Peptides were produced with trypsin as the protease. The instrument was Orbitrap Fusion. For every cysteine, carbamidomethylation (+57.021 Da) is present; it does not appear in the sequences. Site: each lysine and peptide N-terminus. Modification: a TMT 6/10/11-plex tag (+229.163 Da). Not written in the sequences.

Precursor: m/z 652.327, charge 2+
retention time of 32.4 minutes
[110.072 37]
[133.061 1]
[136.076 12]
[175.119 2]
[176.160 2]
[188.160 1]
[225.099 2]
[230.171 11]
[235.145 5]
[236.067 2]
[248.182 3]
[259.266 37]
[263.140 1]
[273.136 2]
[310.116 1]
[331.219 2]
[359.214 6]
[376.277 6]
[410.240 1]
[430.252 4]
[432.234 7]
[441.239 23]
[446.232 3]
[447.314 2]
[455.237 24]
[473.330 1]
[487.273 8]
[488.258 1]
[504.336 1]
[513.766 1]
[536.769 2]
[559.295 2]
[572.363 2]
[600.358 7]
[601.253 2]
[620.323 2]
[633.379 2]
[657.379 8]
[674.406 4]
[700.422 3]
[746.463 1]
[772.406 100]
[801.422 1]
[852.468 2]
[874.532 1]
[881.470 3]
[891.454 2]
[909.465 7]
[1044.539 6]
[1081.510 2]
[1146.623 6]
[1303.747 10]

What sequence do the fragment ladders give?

At charge 2+, a precursor m/z of 652.327 gives a neutral mass of 1302.639 Da.

Reading from the N-terminal end, the b series starts at a proton (1.007):
b1 359.214: +358.207 = E with the terminal +229.16
b2 430.252: +71.038 = A
b3 487.273: +57.021 = G
b4 600.358: +113.085 = L/I
b5 657.379: +57.021 = G
b6 772.406: +115.027 = D
b7 909.465: +137.059 = H
From the last b ion up to MH+ less water: 376.17 = an open gap

What the steps support is EAGLGDH<376.17>; they leave the rest open. Any L could be I.

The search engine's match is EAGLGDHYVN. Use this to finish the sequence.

376.17: YVN, 376.175 by calculation
The whole peptide comes to 1302.641 Da, against 1302.639 measured.

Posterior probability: 99%
Peak labels:
b6 772.406
immonium H 110.072
b7++ 455.237
immonium Y 136.076
whole tag 230.171
b3 487.273
b5 657.379
b4 600.358
b7 909.465
b1 359.214
internal YV-CO 235.145
b2 430.252
b7-H2O++ 446.232
a7 881.470
a4 572.363
a1 331.219
b7-H2O 891.454
b8++ 536.769
internal YV 263.140
y1 133.061
internal GDH 310.116